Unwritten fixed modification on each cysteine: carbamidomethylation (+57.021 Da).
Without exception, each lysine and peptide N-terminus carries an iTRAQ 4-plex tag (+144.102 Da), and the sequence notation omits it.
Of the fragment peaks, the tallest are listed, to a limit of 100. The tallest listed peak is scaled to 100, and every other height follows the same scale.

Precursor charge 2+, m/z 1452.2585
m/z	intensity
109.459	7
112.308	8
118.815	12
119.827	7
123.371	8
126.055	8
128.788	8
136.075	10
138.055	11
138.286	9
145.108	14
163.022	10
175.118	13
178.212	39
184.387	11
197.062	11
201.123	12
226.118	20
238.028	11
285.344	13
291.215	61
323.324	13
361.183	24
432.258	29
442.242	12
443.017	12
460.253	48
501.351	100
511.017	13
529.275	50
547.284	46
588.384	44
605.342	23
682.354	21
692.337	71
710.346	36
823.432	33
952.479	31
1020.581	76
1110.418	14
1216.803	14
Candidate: ESVSYLESQQNTFLIPTSFSPLK, highly likely
Precursor mass error: -6.3 ppm | Backbone bonds with an ion: 10 of 22 | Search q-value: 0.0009 | Protein's organism: Mus musculus | Precursor neutral mass: 2902.502 Da | Order taken from the database: E1-S2, S8-I15, P16-F19, P21-L22
Assignments: 136.075 = imm. Y, 145.108 = tag ion, 291.215 = y1, 361.183 = b2, 432.258 = a3, 442.242 = b3-H2O, 460.253 = b3, 501.351 = y3, 529.275 = b4-H2O, 547.284 = b4, 588.384 = y4, 682.354 = a5, 692.337 = b5-H2O, 710.346 = b5, 823.432 = b6, 952.479 = b7, 1020.581 = y8

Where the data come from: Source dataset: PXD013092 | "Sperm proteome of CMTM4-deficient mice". Organism of origin: Mus musculus. Experimental condition: material: sperm; itraq mix: Cmtm4 knockout and wild type. The peptides result from digestion with trypsin. The mass spectrometer used for acquisition was Q Exactive.